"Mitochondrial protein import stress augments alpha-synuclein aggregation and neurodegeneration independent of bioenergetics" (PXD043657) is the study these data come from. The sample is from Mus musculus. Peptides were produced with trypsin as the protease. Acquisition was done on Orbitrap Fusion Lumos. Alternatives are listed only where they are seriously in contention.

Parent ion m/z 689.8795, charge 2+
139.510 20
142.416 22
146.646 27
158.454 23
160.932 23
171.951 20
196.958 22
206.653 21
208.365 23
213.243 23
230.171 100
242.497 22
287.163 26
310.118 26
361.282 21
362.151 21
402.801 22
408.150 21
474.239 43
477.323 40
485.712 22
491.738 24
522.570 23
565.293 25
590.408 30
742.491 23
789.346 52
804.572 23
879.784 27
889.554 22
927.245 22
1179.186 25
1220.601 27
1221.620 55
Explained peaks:
tag ion: 230.171
b2: 474.239
y2: 477.323
y3: 590.408
b5: 789.346
ID: [+229.1629]-EDEGEITK[+229.1629] - 90%
Mods: a TMT 6/10/11-plex tag on the N-terminus and a TMT 6/10/11-plex tag on K8
Elemental formula: C53[13C]8H101N11[15N]2O22
Precursor error: +3.7 ppm
Bond coverage: 3 of 7
From protein: Tenascin (Tnc, Q80YX1)
Position in protein: 752-759
Taxon: Mus musculus
Order not shown by the fragments: E1-D2, E3-E5, T7-K8